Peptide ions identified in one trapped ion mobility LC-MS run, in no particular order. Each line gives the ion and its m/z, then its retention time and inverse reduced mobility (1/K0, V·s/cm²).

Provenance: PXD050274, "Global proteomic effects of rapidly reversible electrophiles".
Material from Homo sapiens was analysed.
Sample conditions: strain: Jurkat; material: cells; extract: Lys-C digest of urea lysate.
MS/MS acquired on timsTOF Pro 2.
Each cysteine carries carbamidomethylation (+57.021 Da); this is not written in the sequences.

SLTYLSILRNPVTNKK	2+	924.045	34.1	1.171
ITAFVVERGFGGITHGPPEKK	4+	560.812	29.8	0.859
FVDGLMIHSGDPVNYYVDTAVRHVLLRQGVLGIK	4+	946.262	46.4	1.107
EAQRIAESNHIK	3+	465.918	14.3	0.747
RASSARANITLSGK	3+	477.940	16.6	0.801
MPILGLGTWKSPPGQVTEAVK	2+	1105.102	38.6	1.267
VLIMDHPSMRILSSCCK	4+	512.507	31.2	0.819
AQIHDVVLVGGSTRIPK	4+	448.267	27.5	0.797
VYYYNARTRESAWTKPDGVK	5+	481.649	23.5	0.820
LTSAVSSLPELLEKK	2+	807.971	36.4	1.137
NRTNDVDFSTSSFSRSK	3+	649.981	23.4	0.907
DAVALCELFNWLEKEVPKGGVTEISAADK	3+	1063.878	54.3	1.104
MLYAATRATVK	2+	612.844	21.6	0.921
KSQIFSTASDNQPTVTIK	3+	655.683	27.5	0.885
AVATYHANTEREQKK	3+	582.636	26.3	0.818
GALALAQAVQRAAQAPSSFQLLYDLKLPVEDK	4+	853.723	49.9	1.046
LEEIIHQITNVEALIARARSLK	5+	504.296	45.5	0.797
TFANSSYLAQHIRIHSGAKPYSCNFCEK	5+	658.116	28.6	0.940
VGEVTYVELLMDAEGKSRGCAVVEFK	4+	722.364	42.8	0.916
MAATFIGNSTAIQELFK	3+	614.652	46.6	0.863
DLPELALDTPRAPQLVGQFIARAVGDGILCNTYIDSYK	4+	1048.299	56.5	1.182
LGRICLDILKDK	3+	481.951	31.7	0.765
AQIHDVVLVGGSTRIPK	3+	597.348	27.5	0.893
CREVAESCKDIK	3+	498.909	14.1	0.787
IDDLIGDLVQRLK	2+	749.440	46.0	1.058
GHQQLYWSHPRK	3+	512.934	17.1	0.775
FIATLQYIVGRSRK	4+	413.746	33.0	0.713
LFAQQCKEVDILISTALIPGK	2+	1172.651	46.0	1.263
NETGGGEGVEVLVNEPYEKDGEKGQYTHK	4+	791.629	26.6	0.980
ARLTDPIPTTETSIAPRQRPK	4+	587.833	25.1	0.877
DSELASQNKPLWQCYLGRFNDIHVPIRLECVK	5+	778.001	42.6	0.973
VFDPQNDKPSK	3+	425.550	17.8	0.718
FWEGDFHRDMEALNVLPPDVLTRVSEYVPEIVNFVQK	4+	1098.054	56.1	0.976
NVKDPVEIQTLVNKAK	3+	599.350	28.8	0.884
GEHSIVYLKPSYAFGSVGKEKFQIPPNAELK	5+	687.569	34.5	0.973
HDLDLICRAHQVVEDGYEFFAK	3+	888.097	45.1	0.982
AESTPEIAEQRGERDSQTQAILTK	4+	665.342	24.1	0.894
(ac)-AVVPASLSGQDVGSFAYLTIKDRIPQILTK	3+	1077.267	49.9	1.176
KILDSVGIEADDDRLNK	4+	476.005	27.5	0.803